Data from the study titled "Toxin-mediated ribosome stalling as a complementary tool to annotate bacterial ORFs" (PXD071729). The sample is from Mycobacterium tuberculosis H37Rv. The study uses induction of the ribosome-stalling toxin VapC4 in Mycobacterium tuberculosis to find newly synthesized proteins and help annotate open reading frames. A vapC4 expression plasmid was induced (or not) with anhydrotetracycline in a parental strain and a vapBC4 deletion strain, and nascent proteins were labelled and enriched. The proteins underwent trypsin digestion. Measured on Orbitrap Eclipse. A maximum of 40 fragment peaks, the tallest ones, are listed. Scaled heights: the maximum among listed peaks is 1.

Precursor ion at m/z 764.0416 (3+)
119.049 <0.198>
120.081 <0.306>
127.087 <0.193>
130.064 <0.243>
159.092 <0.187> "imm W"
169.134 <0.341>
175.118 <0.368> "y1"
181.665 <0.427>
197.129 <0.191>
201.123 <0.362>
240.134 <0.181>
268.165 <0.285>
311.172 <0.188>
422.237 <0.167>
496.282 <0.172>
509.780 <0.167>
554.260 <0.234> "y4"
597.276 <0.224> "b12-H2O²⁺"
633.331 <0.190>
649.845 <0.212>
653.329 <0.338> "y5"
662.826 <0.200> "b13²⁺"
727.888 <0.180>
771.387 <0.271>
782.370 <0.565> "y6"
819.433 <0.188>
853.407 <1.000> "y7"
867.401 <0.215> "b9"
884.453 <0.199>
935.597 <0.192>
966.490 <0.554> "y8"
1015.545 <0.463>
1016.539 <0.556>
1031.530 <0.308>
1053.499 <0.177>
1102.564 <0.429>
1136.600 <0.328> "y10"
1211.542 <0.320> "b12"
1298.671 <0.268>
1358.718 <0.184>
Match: ASQHALSGDWTGLLAEVSYER 90%
Modified residues: none
Formula: C100H152N28O34
Precursor mass error: +0.2 ppm
Intensity explained: 39%
Cleavages seen: 9 of 20
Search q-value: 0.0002
From protein: Uncharacterized protein (Rv0613c, I6Y897)
Location: 484-504
Organism: Mycobacterium tuberculosis